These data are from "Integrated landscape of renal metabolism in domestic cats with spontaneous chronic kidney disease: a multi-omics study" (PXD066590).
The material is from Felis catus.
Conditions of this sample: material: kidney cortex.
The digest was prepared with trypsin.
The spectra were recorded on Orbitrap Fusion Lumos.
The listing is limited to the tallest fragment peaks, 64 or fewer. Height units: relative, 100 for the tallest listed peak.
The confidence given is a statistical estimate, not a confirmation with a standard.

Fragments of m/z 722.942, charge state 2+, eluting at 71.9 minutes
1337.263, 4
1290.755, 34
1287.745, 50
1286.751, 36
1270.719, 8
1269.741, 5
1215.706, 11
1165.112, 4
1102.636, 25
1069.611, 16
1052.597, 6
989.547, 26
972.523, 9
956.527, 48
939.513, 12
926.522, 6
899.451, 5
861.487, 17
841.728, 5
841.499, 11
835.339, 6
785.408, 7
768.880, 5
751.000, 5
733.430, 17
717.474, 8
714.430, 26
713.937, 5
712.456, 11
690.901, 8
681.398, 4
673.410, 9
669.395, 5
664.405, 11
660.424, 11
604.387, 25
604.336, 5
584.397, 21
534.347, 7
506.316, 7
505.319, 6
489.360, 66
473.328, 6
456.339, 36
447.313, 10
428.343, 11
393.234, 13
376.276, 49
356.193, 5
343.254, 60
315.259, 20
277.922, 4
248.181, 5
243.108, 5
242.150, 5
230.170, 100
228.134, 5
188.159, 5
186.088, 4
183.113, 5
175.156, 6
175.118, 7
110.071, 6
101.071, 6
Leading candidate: [+229.1629]-LIQQEDIK[+229.1629]
Match probability: 99%
Close rivals: none close
PTMs: a TMT 6/10/11-plex tag on the N-terminus and a TMT 6/10/11-plex tag on K8; Theoretical neutral mass: 1443.8703 Da; Bonds covered: 7 of 7; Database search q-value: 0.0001; From protein: L-2-hydroxyglutarate dehydrogenase, mitochondrial (L2HGDH, A0ABI7WK43); Residues: 172-179; Species: Felis catus; Order not fixed by the main ion series: none
Marked peaks: 101.071 -> immonium Q | 230.170 -> whole tag | 242.150 -> int IQ | 315.259 -> a1+ | 343.254 -> b1+ | 376.276 -> y1+ | 428.343 -> a2+ | 456.339 -> b2+ | 489.360 -> y2+ | 584.397 -> b3+ | 604.387 -> y3+ | 712.456 -> b4+ | 713.937 -> p-H2O++ | 714.430 -> p-NH3++ | 733.430 -> y4+ | 841.499 -> b5+ | 861.487 -> y5+ | 956.527 -> b6+ | 972.523 -> y6-NH3+ | 989.547 -> y6+ | 1069.611 -> b7+ | 1102.636 -> y7+